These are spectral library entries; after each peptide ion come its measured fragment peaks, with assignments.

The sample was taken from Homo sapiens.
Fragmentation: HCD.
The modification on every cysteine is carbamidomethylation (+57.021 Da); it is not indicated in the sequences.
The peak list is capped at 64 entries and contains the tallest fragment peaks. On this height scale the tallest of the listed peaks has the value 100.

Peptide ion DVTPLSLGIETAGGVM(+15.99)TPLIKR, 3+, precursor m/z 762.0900
101.071 18
102.055 21 "imm E"
104.053 9 "imm M"
110.071 21
120.080 41
129.102 100
130.064 9
132.102 11
136.075 38
143.117 24
147.112 11
157.133 16
159.091 14
169.096 9
169.133 10
171.112 17
171.148 13
173.128 15
175.118 25 "y1"
183.148 35
185.128 13
185.163 9
187.107 93 "a2"
199.106 9
201.122 21
211.143 21
215.102 70 "b2"
215.134 10
226.117 14
229.117 8
242.185 8
243.130 10
246.126 8
270.144 10
280.165 13 "int(VTP-H2O)"
298.175 15 "int(VTP)"
303.212 8 "y2"
316.149 19 "b3"
447.183 9
502.211 9
601.330 8
626.435 18 "y5"
657.381 13
752.418 8
779.369 8
779.930 19 "y15++"
836.481 13 "y16++"
836.969 8
874.521 14 "y7"
879.988 32 "y17++"
888.465 9
923.598 36
936.511 8
953.046 9
953.565 11
985.061 31 "y19++"
1052.641 19
1087.630 19 "y10"
1151.730 10
1158.648 8 "y11"
1259.688 9
1282.752 18
1283.731 8
1388.771 11 "y13"
Chance of being right: 99%